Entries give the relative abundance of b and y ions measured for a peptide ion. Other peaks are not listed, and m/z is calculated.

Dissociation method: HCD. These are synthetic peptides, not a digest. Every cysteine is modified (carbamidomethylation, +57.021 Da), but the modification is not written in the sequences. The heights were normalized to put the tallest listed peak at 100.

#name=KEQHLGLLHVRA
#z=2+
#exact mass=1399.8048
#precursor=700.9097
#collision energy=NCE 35
mz | RelativeIntensity % | assignment
:-: | :-: | :-:
246.156 | 10 | y2
258.145 | 5 | b2
345.224 | 8 | y3
386.203 | 5 | b3
482.283 | 19 | y4
508.312 | 12 | y9++
523.262 | 15 | b4
528.801 | 3 | b9++
572.341 | 3 | y10++
578.335 | 2 | b10++
595.367 | 22 | y5
636.346 | 12 | b5
636.862 | 7 | y11++
656.386 | 3 | b11++
693.368 | 3 | b6
708.452 | 10 | y6
765.473 | 100 | y7
806.452 | 5 | b7
878.557 | 62 | y8
919.536 | 4 | b8
1015.616 | 37 | y9
1056.595 | 2 | b9
1143.675 | 12 | y10
1272.717 | 8 | y11

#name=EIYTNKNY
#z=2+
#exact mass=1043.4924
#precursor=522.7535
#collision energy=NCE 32
mz | RelativeIntensity % | assignment
:-: | :-: | :-:
182.081 | 80 | y1
296.124 | 22 | y2
401.690 | 9 | y6++
406.197 | 11 | b3
424.219 | 59 | y3
458.232 | 42 | y7++
538.262 | 52 | y4
621.288 | 68 | b5
639.310 | 100 | y5
802.373 | 100 | y6
863.426 | 16 | b7

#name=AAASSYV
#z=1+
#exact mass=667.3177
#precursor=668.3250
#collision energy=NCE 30
mz | RelativeIntensity % | assignment
:-: | :-: | :-:
143.081 | 26 | b2
214.119 | 46 | b3
281.150 | 47 | y2
301.151 | 81 | b4
368.182 | 46 | y3
388.183 | 72 | b5
455.214 | 34 | y4
526.251 | 19 | y5
551.246 | 100 | b6

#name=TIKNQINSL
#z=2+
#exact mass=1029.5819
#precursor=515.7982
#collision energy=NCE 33
mz | RelativeIntensity % | assignment
:-: | :-: | :-:
132.102 | 100 | y1
215.139 | 45 | b2
219.134 | 91 | y2
293.171 | 8 | b5++
333.177 | 9 | y3
406.735 | 5 | b7++
450.251 | 22 | b8++
457.277 | 15 | b4
574.320 | 4 | y5
585.336 | 58 | b5
698.420 | 26 | b6
812.462 | 16 | b7
816.457 | 92 | y7
899.495 | 50 | b8

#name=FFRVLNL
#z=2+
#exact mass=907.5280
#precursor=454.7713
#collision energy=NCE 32
mz | RelativeIntensity % | assignment
:-: | :-: | :-:
132.102 | 42 | y1
246.145 | 13 | y2
275.660 | 3 | b4++
295.144 | 7 | b2
332.202 | 2 | b5++
389.224 | 2 | b6++
451.245 | 46 | b3
550.314 | 38 | b4
614.398 | 41 | y5
663.398 | 71 | b5
761.467 | 40 | y6
777.441 | 100 | b6

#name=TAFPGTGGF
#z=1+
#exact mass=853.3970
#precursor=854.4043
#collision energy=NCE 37
mz | RelativeIntensity % | assignment
:-: | :-: | :-:
166.086 | 19 | y1
173.092 | 21 | b2
223.108 | 23 | y2
280.129 | 17 | y3
320.160 | 4 | b3
381.177 | 14 | y4
438.198 | 12 | y5
535.251 | 100 | y6
682.320 | 7 | y7

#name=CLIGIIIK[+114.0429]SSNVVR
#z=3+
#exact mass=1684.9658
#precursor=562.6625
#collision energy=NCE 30
mz | RelativeIntensity % | assignment
:-: | :-: | :-:
175.119 | 11 | y1
274.122 | 44 | b2
274.187 | 7 | y2
373.256 | 5 | y3
387.206 | 16 | b3
444.228 | 18 | b4
452.254 | 28 | y7++
487.299 | 11 | y4
508.796 | 31 | y8++
557.312 | 25 | b5
565.338 | 20 | y9++
574.331 | 25 | y5
621.880 | 5 | y10++
650.391 | 19 | y11++
661.363 | 100 | y6
670.396 | 19 | b6
706.933 | 18 | y12++
783.480 | 5 | b7
903.501 | 54 | y7
1016.585 | 26 | y8
1129.669 | 8 | y9

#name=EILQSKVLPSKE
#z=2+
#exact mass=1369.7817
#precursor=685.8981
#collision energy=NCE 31
mz | RelativeIntensity % | assignment
:-: | :-: | :-:
148.060 | 11 | y1
243.134 | 49 | b2
276.155 | 35 | y2
356.218 | 11 | b3
363.187 | 8 | y3
460.240 | 100 | y4
484.277 | 8 | b4
508.293 | 8 | y9++
564.835 | 51 | y10++
571.309 | 5 | b5
573.324 | 24 | y5
612.372 | 5 | b11++
621.377 | 14 | y11++
672.393 | 5 | y6
699.404 | 5 | b6
798.472 | 19 | b7
800.488 | 8 | y7
887.520 | 38 | y8
911.556 | 38 | b8
1015.578 | 24 | y9
1095.641 | 5 | b10
1128.662 | 24 | y10

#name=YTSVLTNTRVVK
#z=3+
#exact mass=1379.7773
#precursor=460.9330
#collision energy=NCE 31
mz | RelativeIntensity % | assignment
:-: | :-: | :-:
147.113 | 37 | y1
173.128 | 5 | y3++
246.181 | 10 | y2
265.118 | 34 | b2
345.250 | 3 | y3
358.724 | 4 | y6++
409.248 | 28 | y7++
465.790 | 86 | y8++
501.351 | 3 | y4
515.324 | 28 | y9++
558.840 | 100 | y10++
602.398 | 13 | y5
609.364 | 57 | y11++
716.441 | 40 | y6
817.489 | 97 | y7
930.573 | 74 | y8
1029.641 | 6 | y9

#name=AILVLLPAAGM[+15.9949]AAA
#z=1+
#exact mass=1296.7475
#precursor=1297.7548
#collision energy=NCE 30
mz | RelativeIntensity % | assignment
:-: | :-: | :-:
185.128 | 6 | b2
298.213 | 39 | b3
379.165 | 2 | y4
397.281 | 79 | b4
436.186 | 2 | y5
507.223 | 4 | y6
510.365 | 77 | b5
578.260 | 2 | y7
623.449 | 17 | b6
675.313 | 100 | y8
720.502 | 2 | b7
788.397 | 15 | y9
791.539 | 2 | b8
862.576 | 1 | b9
919.598 | 2 | b10

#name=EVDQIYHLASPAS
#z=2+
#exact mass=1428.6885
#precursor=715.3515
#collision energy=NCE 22
mz | RelativeIntensity % | assignment
:-: | :-: | :-:
106.050 | 1 | y1
177.087 | 2 | y2
229.118 | 7 | b2
274.140 | 100 | y3
361.172 | 37 | y4
432.209 | 1 | y5
472.204 | 5 | b4
535.269 | 1 | b9++
545.293 | 1 | y6
578.785 | 4 | b10++
585.288 | 6 | b5
627.312 | 6 | b11++
662.830 | 12 | b12++
682.352 | 4 | y7
748.351 | 1 | b6
845.415 | 12 | y8
885.410 | 2 | b7
958.499 | 4 | y9
998.494 | 4 | b8
1069.531 | 25 | b9
1086.558 | 2 | y10
1156.563 | 48 | b10
1201.585 | 8 | y11
1324.653 | 1 | b12

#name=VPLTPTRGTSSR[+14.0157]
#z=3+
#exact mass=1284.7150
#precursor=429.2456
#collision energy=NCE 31
mz | RelativeIntensity % | assignment
:-: | :-: | :-:
189.135 | 4 | y1
197.128 | 4 | b2
438.238 | 42 | y8++
488.762 | 88 | y9++
521.268 | 4 | y5
545.304 | 100 | y10++
593.831 | 68 | y11++

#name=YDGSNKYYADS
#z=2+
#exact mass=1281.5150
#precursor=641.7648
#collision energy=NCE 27
mz | RelativeIntensity % | assignment
:-: | :-: | :-:
106.050 | 31 | y1
221.077 | 100 | y2
279.098 | 92 | b2
292.114 | 15 | y3
336.119 | 15 | b3
414.680 | 3 | b7++
423.151 | 6 | b4
455.177 | 8 | y4
496.211 | 7 | b8++
531.730 | 5 | b9++
537.194 | 7 | b5
589.243 | 38 | b10++
618.241 | 5 | y5
665.289 | 22 | b6
746.336 | 11 | y6
828.352 | 50 | b7
860.378 | 15 | y7
947.411 | 11 | y8
991.416 | 47 | b8
1004.432 | 77 | y9
1062.453 | 53 | b9
1119.459 | 36 | y10
1177.480 | 15 | b10